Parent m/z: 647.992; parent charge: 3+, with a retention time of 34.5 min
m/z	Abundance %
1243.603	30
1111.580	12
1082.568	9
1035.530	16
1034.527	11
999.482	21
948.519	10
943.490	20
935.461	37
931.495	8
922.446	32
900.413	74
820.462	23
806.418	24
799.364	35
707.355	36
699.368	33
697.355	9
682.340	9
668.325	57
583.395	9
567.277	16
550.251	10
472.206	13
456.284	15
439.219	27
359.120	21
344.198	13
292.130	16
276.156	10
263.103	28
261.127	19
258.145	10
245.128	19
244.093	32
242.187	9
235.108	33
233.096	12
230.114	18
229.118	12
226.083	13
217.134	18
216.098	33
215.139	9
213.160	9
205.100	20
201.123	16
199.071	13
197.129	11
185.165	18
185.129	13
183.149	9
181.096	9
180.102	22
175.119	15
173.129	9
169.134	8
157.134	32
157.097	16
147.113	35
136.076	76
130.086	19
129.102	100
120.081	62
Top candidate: NEDLKVPFVTMTQYEK (confidence 99%)
Formula: C87H136N20O28S | Theoretical neutral mass: 1940.9554 Da | Intensity explained: 66% | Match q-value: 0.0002 | Observed mass: 1940.954 Da | Stretches of unproven order: N1-E2, K5-V6, P7-F8
Ion assignments: 120.081 imm F; 129.102 y1-H2O; 130.086 y1-NH3; 136.076 imm Y; 147.113 y1; 169.134 VP-CO internal; 173.129 VT-CO internal; 197.129 VP internal; 201.123 VT internal; 205.100 TM-CO internal; 216.098 a2; 217.134 PF-CO internal; 226.083 b2-H2O; 229.118 DL internal; 230.114 TQ internal; 233.096 TM internal; 242.187 LK internal; 244.093 b2; 245.128 PF internal; 258.145 y2-H2O; 276.156 y2; 292.130 QY internal; 344.198 VPF internal; 359.120 b3; 439.219 y3; 456.284 DLKV internal; 472.206 b4; 550.251 y4-NH3; 567.277 y4; 668.325 y5; 682.340 b6-NH3; 699.368 b6; 799.364 y6; 900.413 y7; 943.490 b8; 999.482 y8; 1243.603 y10

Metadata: Protein digestion was performed with trypsin. How were the spectra acquired? On Q Exactive HF, using HCD.